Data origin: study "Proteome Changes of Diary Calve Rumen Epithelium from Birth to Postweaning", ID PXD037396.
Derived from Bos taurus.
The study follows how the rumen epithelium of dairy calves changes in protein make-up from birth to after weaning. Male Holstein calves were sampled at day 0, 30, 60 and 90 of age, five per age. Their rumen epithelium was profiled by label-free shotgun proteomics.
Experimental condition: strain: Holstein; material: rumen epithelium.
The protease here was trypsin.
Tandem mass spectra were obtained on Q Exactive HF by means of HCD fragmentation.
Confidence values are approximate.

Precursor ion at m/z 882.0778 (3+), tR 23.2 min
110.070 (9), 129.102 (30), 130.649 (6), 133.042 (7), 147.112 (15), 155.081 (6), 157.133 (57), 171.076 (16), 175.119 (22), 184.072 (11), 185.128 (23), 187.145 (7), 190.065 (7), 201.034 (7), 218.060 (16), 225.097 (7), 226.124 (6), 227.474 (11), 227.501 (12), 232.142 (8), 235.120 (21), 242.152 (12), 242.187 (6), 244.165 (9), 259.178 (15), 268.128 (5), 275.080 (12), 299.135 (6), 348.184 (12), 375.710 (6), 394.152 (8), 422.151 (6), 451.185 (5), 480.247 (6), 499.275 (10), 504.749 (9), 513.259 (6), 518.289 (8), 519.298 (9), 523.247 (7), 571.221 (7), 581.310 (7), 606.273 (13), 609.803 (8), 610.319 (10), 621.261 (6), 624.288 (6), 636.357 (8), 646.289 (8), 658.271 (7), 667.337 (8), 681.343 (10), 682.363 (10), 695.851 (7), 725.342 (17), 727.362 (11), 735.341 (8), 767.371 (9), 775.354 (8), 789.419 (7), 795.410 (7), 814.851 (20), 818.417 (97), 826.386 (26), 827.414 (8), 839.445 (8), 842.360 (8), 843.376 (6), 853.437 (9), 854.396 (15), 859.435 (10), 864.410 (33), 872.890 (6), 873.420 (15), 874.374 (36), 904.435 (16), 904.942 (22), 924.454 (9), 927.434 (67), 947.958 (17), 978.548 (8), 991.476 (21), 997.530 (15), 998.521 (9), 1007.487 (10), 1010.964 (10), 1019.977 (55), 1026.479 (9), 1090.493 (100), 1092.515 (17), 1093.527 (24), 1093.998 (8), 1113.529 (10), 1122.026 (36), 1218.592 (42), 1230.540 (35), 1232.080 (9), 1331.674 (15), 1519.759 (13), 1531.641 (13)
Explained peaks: y10 at 1090.493, y9 at 927.434, a2 at 157.133, y21 2+ at 1019.977, y11 at 1218.592, y23 2+ at 1122.026, y25 2+ at 1230.540, y8 at 826.386, y22 2+ at 1093.527, b2 at 185.128, y1 at 175.119, y18 2+ iso1 at 904.942, y20 2+ at 991.476, y19 2+ at 947.958, y7 at 725.342, y18 2+ at 904.435, int. GC(+57.02) at 218.060, y12 at 1331.674, y14 at 1519.759, b6 at 606.273, b3 at 242.152, int. GC(+57.02)G at 275.080, b21 2+ at 1010.964, y23-NH3 2+ at 1113.529, y11 2+ at 609.803, int. GC(+57.02)-CO at 190.065, y5 at 523.247, immonium C(cam) at 133.042, y6 at 624.288, int. IK at 242.187, int. GC(+57.02)GF at 422.151
Peptide: AIGC(+57.02)GFGSSGGSSSTIKYTTTTSSSSR
Chance of being right: 99%
Calculated monoisotopic mass: 2643.2082 Da
Precursor mass error: +1.3 ppm
Intensity explained: 48%
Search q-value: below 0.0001
Neutral mass: 2643.212 Da
Residues the ladder does not order: A1-I2, G10-S13, S14-T15